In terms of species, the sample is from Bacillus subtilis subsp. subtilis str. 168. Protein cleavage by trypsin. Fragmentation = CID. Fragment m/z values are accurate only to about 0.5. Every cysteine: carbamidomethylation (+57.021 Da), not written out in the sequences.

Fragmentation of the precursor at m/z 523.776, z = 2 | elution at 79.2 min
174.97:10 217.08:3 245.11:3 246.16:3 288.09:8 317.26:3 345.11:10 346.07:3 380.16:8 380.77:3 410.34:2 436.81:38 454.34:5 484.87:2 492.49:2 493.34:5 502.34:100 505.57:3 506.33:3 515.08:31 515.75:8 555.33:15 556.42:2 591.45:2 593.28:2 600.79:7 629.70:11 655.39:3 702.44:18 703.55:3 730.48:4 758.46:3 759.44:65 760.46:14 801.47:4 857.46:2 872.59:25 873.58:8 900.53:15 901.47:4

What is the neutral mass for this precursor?
M = (m/z − 1.00728) × 2 = 1045.537 Da.

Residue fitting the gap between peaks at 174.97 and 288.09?
It works out to 113.12, which fits leucine or isoleucine (L/I) (residue mass 113.08).

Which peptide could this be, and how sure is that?
[+43.0058]-MLGFTHAVK
P(correct): 90%

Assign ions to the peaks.
759.44 → y7
436.81 → y8++
515.08 → prec-H2O++
872.59 → y8
702.44 → y6
555.33 → y5
900.53 → b8
760.46 → y7 iso1
174.97 → b1
345.11 → b3
515.75 → prec-NH3++
288.09 → b2
380.16 → y7++
873.58 → y8 iso1
454.34 → y4
801.47 → b7
901.47 → b8 iso1
730.48 → b6
703.55 → y6 iso1
556.42 → y5 iso1
593.28 → b5

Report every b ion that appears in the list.
b1, b2, b3, b5, b6, b7 and b8.

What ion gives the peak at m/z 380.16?
Assignment for m/z 380.16: y7++, i.e. the last 7 residues (GFTHAVK), charge 2+.